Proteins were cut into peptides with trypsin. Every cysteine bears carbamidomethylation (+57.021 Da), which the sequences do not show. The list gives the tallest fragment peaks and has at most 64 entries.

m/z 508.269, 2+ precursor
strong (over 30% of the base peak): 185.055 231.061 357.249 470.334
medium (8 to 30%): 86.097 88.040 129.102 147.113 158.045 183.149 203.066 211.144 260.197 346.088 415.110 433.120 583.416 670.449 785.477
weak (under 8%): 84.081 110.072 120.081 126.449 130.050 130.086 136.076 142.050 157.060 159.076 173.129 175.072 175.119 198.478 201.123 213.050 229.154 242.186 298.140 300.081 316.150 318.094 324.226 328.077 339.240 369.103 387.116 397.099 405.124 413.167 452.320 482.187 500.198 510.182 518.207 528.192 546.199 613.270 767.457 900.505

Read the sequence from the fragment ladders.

Precursor m/z 508.269, charge 2+, neutral mass 1014.523 Da.

y ladder (C-terminus first), start = water + proton (19.018):
y1 147.113: +128.095 = K
y2 260.197: +113.084 = L/I
y3 357.249: +97.052 = P
y4 470.334: +113.085 = L/I
y5 583.416: +113.082 = L/I
y6 670.449: +87.033 = S
y7 785.477: +115.028 = D
y8 900.505: +115.028 = D
MH+ - last y ion: 115.03 = perhaps D

b ions in order from the N-terminus, measured from a proton (1.007):
b2 231.061: +230.054 = perhaps D + D
b3 346.088: +115.027 = D
b4 433.120: +87.032 = S
b5 546.199: +113.079 = L/I

Result: <gap 115.03>DDSLLPLK, incomplete where a mass is shown. I and L are not distinguished.

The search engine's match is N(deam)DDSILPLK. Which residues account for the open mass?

115.03 = N(deam) (calculated 115.027)
Calculated mass 1014.523 Da; observed 1014.523 Da.

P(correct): 99%
Fragment annotation:
84.081	imm. K-NH3
86.097	imm. L/I
88.040	a1
129.102	y1-H2O
130.086	y1-NH3
147.113	y1
173.129	internal SI-CO
183.149	internal LP-CO
201.123	internal SI
203.066	a2
211.144	internal LP
213.050	b2-H2O
231.061	b2
242.186	y2-H2O
260.197	y2
298.140	internal DSI-H2O
316.150	internal DSI
318.094	a3
324.226	internal ILP
328.077	b3-H2O
339.240	y3-H2O
346.088	b3
357.249	y3
405.124	a4
415.110	b4-H2O
433.120	b4
452.320	y4-H2O
470.334	y4
518.207	a5
528.192	b5-H2O
546.199	b5
583.416	y5
670.449	y6
785.477	y7
900.505	y8